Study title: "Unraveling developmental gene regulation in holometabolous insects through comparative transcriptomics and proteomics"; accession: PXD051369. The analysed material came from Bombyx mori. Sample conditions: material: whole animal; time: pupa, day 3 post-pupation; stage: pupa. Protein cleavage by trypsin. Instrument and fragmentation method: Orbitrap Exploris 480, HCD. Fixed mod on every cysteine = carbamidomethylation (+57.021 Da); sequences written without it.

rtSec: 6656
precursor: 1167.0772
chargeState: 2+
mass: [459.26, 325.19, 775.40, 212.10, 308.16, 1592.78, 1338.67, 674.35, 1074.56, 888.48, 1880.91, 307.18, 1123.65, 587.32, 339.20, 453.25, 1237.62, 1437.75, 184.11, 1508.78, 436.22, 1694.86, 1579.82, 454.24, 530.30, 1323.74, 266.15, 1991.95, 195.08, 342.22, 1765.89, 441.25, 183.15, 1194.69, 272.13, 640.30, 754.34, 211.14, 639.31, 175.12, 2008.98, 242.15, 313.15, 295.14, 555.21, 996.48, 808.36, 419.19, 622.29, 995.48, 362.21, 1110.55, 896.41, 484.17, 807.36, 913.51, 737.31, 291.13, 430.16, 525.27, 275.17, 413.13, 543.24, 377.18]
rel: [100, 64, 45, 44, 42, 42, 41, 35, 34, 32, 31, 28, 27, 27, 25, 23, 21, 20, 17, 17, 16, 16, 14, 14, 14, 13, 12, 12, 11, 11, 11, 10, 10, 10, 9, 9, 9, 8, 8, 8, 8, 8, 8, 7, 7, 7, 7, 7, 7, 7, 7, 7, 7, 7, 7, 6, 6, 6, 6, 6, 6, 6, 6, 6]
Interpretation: NPLQN(deam)ADAAVTYWLTSGAPSQK - 0.98
PTMs: deamidation on N5
Chemical formula: C103H157N27O35
Precursor error: +2.7 ppm
Bonds covered: 19 of 21
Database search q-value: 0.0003
Observed mass: 2332.140 Da
Order not shown by the fragments: N1-P2, Q21-K22
Annotated peaks: 459.26 is y4, 325.19 is b3, 775.40 is y8, 212.10 is b2, 308.16 is b3-NH3, 1338.67 is y12, 674.35 is y7, 1074.56 is y10, 888.48 is y9, 1880.91 is y18, 307.18 is b3-H2O, 587.32 is y6, 339.20 is internal-PLQ, 453.25 is b4, 1237.62 is y11, 1437.75 is y13, 184.11 is a2, 1508.78 is y14, 436.22 is b4-NH3, 1694.86 is y16, 1579.82 is y15, 530.30 is y5, 1991.95 is y19-NH3, 195.08 is b2-NH3, 1765.89 is y17, 441.25 is y4-H2O, 183.15 is internal-PL-CO, 754.34 is b7, 211.14 is internal-PL, 639.31 is b6, 2008.98 is y19, 242.15 is internal-LQ, 313.15 is internal-PSQ, 295.14 is internal-PSQ-H2O, 996.48 is b10 isotope, 808.36 is b8-NH3, 622.29 is b6-NH3, 995.48 is b10, 362.21 is y3, 896.41 is b9, 807.36 is b8-H2O, 737.31 is b7-NH3, 430.16 is internal-QN(deam)AD, 525.27 is internal-PLQN(deam)A, 275.17 is y2